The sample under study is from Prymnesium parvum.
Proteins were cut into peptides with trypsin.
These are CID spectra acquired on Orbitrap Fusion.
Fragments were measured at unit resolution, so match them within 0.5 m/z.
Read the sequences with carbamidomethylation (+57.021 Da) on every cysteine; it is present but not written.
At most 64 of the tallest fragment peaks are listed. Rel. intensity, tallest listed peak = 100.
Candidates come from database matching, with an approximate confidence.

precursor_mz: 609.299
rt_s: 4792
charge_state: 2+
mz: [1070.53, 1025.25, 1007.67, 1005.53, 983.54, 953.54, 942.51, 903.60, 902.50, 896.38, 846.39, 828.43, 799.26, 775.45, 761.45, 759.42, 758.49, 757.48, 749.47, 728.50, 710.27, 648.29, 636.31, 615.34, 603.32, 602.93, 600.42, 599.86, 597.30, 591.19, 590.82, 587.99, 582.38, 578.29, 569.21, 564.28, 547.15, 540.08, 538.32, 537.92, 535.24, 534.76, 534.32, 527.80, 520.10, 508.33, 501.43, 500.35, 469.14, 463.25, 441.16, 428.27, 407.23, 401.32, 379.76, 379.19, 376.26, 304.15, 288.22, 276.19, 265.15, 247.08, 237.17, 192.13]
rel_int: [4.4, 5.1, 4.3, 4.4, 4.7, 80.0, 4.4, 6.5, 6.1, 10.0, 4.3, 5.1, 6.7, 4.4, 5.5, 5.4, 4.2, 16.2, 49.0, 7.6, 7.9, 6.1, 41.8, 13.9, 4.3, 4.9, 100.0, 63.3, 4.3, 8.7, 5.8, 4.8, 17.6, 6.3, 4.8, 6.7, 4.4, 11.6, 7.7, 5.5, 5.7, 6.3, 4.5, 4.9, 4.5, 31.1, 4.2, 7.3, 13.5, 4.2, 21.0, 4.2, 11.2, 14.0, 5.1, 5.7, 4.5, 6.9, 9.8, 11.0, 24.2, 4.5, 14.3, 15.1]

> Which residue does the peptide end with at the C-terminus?
Arginine, written R.

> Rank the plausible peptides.
YTGFLQTMTR - near certain

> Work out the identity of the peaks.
{"y2": 276.19, "y3": 407.23, "y4": 508.33, "y5": 636.31, "y6": 749.47, "y7": 896.38, "y8": 953.54, "y9²⁺": 527.80, "b2": 265.15, "b4": 469.14, "b5": 582.38, "b6": 710.27, "b8": 942.51, "b2-H2O": 247.08, "b3-H2O": 304.15, "b5-H2O": 564.28, "a2": 237.17, "a4": 441.16, "p-H2O²⁺": 600.42}

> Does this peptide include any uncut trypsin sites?
No site was missed.

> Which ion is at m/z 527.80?
That's y9²⁺ at m/z 527.80, in other words the last 9 residues (TGFLQTMTR), charge 2+.

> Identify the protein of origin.
Uncharacterized protein (AB1Y20_014989, A0AB34JZE3), residues 47 to 56.

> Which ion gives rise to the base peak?
m/z 600.42: p-H2O²⁺, the whole peptide after loss of water.